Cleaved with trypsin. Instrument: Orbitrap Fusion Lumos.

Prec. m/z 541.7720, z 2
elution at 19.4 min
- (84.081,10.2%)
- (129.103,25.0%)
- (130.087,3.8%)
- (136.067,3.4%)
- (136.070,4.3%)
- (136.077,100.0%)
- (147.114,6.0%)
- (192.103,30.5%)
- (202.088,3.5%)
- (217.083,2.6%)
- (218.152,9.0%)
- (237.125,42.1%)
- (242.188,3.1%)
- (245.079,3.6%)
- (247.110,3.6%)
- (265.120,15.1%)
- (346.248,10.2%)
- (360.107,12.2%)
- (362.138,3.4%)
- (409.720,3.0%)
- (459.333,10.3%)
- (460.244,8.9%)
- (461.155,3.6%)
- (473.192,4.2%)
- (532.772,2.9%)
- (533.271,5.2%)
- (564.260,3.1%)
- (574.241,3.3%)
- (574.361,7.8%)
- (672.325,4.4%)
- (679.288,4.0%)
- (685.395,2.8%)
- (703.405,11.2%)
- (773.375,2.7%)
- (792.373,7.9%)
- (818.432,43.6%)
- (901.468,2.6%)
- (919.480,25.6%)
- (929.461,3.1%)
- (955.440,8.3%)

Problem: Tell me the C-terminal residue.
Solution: K, that is, lysine.

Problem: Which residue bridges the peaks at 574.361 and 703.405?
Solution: The spacing of 129.044 matches glutamate (E), whose residue mass is 129.043.

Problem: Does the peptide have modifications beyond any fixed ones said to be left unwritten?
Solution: No.

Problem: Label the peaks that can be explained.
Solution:
- 147.114: y1
- 218.152: y2
- 346.248: y3
- 459.333: y4
- 574.361: y5
- 703.405: y6
- 818.432: y7
- 409.720: y7²⁺
- 919.480: y8
- 460.244: y8²⁺
- 265.120: b2
- 129.103: y1-H2O
- 130.087: y1-NH3
- 685.395: y6-H2O
- 901.468: y8-H2O
- 247.110: b2-H2O
- 362.138: b3-H2O
- 237.125: a2
- 532.772: precursor-H2O²⁺
- 217.083: int(TD)
- 242.188: int(LK)
- 245.079: int(DE)
- 360.107: int(DED)
- 461.155: int(TDED)
- 473.192: int(DEDL)
- 84.081: immonium K-NH3
- 136.077: immonium Y

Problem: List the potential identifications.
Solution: YTDEDLKAK
Conf.: 99%